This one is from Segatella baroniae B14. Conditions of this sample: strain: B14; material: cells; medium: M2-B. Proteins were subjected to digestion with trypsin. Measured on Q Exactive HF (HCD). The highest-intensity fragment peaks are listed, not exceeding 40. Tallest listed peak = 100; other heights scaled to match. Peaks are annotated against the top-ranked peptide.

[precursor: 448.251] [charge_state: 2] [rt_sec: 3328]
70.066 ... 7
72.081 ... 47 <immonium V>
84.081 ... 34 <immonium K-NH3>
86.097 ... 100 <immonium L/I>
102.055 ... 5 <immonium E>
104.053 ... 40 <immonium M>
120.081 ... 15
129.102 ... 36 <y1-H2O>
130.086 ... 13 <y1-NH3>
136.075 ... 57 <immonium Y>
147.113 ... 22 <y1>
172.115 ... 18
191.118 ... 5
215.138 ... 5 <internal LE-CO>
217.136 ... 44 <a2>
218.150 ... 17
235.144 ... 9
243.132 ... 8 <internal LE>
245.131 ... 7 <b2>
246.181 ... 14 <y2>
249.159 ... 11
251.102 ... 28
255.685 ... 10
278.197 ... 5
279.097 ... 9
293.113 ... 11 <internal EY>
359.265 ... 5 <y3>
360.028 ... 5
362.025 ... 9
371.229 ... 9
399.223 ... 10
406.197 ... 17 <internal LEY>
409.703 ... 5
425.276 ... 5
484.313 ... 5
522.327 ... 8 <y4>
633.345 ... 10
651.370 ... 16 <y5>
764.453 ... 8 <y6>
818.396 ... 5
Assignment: MLEYIVK
Certainty: 99%
Explained intensity: 72%
Cleavages seen: 6 of 6
Source protein: Exo-1,4-beta glucosidase (PBR_0352, D8DY03)
Protein positions: 327-333
Taxon: Segatella baroniae
Measured neutral mass: 894.487 Da
Peptide ends: one end was not made by the enzyme
Order not fixed by the main ion series: none